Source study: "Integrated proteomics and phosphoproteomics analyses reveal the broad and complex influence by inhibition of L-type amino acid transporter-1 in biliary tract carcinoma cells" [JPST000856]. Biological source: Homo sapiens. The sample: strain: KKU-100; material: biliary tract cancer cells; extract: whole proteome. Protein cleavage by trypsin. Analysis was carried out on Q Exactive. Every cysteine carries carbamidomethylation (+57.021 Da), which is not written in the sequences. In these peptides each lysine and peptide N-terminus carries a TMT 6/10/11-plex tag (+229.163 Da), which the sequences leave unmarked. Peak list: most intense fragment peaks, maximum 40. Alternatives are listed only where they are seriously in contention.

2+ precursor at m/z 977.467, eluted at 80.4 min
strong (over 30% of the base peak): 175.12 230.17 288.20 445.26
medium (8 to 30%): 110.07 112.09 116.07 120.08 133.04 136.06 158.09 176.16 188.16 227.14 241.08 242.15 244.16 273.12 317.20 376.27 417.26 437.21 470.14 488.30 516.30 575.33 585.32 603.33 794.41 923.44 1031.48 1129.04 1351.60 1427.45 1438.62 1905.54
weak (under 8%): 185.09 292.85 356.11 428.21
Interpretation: SQASPSEDEETFELR
Match confidence: near certain, 99%
Modified residues: only the fixed ones
Chemical formula: C79[13C]4H129N20[15N]O33
Share of listed intensity explained: 68%
Bond coverage: 8 of 14
Taxon: Homo sapiens
Precursor neutral mass: 1952.919 Da
Fragment ions:
112.09: Imm-R-NH3
120.08: Imm-F
158.09: y1-NH3
175.12: y1
185.09: int. SP
230.17: intact tag
288.20: y2
317.20: b1
417.26: a2
445.26: b2
488.30: a3
516.30: b3
575.33: a4
585.32: b4-H2O
603.33: b4
794.41: y6
923.44: y7
1031.48: b8
1351.60: y11
1438.62: y12